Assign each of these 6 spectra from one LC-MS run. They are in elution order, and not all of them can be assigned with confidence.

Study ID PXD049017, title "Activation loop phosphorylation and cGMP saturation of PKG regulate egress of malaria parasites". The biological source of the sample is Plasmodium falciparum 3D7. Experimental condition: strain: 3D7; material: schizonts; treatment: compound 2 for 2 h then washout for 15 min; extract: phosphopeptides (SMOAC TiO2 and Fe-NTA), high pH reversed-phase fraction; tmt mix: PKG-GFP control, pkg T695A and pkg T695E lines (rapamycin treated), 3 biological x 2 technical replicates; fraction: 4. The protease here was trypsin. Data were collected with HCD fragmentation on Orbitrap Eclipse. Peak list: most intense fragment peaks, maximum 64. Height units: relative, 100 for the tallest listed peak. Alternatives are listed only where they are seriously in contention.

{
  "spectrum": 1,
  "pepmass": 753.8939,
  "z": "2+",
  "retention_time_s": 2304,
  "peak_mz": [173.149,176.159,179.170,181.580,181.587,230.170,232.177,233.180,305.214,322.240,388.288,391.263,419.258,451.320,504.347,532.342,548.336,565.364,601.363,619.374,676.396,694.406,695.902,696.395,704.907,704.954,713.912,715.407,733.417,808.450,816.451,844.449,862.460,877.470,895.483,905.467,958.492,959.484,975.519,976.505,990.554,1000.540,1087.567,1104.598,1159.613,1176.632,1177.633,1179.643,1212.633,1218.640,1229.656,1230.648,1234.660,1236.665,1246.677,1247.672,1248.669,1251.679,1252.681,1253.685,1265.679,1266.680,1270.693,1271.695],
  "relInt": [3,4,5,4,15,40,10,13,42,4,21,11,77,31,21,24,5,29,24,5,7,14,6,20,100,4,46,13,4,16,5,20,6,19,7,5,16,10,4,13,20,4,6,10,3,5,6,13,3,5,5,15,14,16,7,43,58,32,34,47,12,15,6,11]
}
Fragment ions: 451.320 y(1); 565.364 y(2); 694.406 y(3); 808.450 y(4); 419.258 b(1); 532.342 b(2); 548.336 y(2)-NH3; 676.396 y(3)-H2O; 877.470 y(5)-H3PO4; 990.554 y(6)-H3PO4; 601.363 b(3)-H3PO4; 715.407 b(4)-H3PO4; 844.449 b(5)-H3PO4; 958.492 b(6)-H3PO4; 391.263 a(1); 504.347 a(2); 704.907 prec-H3PO4²⁺; 305.214 intact tag
What it could be:
#1 [TMTpro]-NIS[Phospho]NENK[TMTpro] (95%)
PTMs: a TMTpro tag on the N-terminus, phosphorylation on S3 and a TMTpro tag on K7
Monoisotopic mass: 1505.7736 Da
From protein: Polyadenylate-binding protein-interacting protein 1, putative (PF3D7_1107300, Q8IIS9)
Residues: 2212-2218
Species: Plasmodium falciparum

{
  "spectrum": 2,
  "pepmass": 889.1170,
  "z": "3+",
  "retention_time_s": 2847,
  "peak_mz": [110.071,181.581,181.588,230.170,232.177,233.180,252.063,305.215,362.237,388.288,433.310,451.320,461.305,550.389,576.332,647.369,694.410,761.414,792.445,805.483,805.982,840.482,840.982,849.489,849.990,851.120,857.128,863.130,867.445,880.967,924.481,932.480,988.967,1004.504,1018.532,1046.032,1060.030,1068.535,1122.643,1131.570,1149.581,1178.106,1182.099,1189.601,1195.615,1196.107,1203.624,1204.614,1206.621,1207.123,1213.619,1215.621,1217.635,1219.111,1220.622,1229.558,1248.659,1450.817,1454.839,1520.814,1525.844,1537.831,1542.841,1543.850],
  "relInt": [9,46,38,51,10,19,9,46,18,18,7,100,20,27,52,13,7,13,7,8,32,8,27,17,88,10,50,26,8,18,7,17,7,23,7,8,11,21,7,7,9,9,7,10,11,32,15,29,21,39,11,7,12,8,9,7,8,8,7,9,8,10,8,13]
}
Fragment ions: no ion series assigned
What it could be: no peptide assigned

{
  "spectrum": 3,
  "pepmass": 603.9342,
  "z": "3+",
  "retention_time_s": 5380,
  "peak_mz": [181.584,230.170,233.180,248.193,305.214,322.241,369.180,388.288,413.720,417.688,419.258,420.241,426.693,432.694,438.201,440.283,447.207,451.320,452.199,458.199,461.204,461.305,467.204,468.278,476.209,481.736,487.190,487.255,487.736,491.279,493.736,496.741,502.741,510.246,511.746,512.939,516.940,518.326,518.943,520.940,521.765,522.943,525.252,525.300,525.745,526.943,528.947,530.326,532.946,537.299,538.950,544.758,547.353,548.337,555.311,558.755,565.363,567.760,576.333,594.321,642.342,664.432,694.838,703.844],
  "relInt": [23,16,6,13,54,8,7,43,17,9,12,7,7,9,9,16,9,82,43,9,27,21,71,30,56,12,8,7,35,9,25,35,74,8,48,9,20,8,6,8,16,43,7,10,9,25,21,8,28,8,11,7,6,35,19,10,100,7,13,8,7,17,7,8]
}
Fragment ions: no ion series assigned
What it could be: no confident match

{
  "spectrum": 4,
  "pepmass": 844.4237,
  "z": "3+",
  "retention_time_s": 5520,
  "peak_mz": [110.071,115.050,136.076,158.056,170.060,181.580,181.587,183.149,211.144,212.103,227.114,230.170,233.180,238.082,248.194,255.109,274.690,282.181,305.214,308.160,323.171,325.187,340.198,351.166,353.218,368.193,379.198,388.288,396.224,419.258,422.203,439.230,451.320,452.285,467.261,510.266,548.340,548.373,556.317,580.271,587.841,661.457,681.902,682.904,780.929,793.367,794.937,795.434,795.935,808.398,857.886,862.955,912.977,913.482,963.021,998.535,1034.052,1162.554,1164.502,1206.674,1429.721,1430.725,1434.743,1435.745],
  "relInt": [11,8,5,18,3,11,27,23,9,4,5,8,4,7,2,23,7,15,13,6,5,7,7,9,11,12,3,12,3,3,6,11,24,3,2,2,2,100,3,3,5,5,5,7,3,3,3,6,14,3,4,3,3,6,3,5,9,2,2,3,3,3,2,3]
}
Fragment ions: no ion series assigned
What it could be: none found

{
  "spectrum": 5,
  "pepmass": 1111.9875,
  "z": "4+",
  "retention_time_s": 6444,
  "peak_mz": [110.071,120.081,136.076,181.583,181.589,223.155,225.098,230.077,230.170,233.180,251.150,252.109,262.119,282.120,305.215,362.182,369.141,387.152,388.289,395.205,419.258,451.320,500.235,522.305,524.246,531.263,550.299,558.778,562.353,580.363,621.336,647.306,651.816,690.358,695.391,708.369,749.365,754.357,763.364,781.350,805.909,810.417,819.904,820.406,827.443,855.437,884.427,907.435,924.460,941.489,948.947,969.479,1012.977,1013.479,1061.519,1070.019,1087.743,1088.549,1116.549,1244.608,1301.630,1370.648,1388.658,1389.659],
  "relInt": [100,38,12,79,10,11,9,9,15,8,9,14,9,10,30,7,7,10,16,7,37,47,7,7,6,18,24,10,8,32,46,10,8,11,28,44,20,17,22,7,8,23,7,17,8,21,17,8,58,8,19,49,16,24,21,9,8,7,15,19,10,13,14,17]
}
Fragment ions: no ion series assigned
What it could be: no peptide assigned

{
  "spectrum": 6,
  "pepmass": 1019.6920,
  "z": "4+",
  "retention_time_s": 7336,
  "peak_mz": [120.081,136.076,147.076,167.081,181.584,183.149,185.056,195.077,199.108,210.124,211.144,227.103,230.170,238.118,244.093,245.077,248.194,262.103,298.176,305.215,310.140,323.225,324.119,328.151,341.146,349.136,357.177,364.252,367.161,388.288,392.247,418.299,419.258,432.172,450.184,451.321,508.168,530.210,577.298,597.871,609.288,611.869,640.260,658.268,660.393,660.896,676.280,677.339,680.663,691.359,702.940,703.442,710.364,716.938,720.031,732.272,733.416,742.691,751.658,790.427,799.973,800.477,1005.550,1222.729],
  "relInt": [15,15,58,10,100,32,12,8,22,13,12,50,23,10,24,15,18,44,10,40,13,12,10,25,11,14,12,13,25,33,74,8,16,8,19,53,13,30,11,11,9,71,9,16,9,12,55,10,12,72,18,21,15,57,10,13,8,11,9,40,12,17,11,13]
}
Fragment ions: no ion series assigned
What it could be: unknown